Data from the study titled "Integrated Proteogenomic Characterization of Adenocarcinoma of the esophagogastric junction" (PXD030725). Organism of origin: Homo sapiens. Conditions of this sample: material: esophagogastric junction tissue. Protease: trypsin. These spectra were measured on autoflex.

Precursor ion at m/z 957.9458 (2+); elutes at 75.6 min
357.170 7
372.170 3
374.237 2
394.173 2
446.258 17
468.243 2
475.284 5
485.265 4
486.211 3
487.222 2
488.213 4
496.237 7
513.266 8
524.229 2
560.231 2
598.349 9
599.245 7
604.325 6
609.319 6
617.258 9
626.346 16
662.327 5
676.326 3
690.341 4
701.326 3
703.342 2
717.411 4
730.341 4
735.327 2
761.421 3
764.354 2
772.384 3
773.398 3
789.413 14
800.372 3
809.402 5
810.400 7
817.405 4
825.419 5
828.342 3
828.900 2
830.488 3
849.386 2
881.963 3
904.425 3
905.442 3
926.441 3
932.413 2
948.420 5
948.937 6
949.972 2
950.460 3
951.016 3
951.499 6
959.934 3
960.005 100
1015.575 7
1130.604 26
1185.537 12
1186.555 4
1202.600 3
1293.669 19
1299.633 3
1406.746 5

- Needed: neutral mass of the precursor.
  1913.877 Da, calculated as (m/z − 1.00728) × 2.

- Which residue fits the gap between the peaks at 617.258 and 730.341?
  Difference 113.083, in line with leucine or isoleucine (L/I) (residue mass 113.084).

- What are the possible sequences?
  {"EELNMIDNFFSEPTTK": 0.99}

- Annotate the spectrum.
  y4 = 446.258 | y6 = 662.327 | y7 = 809.402 | y10 = 1185.537 | y14^2 = 828.900 | b3 = 372.170 | b4 = 486.211 | b5 = 617.258 | b6 = 730.341 | b5-18 = 599.245 | b7-17 = 828.342 | precursor-18^2 = 948.937

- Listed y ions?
  y4, y6, y7, y10 and y14.

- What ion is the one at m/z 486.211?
  m/z: 486.211 | Ion: b4 | Description: the first 4 residues (EELN), charge 1+

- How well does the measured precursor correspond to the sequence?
  theoretical_mz=957.9431; error=+2.8 ppm.

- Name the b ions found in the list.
  b3, b4, b5 and b6.